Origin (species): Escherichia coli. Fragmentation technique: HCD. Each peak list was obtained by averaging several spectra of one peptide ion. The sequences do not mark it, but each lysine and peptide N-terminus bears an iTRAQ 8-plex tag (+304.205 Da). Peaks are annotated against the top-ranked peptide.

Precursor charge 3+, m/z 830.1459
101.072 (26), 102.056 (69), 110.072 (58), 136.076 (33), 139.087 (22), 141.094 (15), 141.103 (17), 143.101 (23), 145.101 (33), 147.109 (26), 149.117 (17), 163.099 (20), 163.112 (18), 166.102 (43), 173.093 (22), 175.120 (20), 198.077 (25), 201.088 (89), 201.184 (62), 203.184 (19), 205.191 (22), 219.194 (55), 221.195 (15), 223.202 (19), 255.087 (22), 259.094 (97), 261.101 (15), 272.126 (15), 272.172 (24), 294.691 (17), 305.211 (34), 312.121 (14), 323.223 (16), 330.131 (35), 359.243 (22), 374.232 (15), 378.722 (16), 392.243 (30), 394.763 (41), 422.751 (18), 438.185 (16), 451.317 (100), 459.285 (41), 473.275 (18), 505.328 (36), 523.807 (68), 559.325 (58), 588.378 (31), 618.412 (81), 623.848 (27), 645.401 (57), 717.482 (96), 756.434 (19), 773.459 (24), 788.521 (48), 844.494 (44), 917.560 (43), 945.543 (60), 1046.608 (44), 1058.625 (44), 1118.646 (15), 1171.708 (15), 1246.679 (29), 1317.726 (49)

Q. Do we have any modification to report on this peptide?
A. No modifications to list.

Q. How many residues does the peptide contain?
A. Number of residues: 18.

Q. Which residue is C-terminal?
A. Lysine, i.e. K.

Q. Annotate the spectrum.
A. y1 451.317; internal-EE 259.094; b4 717.482; internal-AE 201.088; b3 618.412; imm. E 102.056; y6 945.543; imm. H 110.072; y3 645.401; b10 1317.726; b5 788.521; y7 1058.625; y5 844.494; b7 1046.608; b6 917.560; b2 505.328; internal-AEE 330.131; cleaved tag 305.211; internal-TA-CO 145.101; y2 588.378; b1 392.243; b9 1246.679; imm. Q 101.072; y4 773.459; internal-TA 173.093; y4-NH3 756.434; y6²⁺ 473.275; y5²⁺ 422.751; y2²⁺ 294.691; y4-NH3²⁺ 378.722; y8 1171.708; internal-AEA 272.126; internal-AEE-H2O 312.121

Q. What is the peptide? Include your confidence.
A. SLLVAEEAEAILTAQGHK (0.99)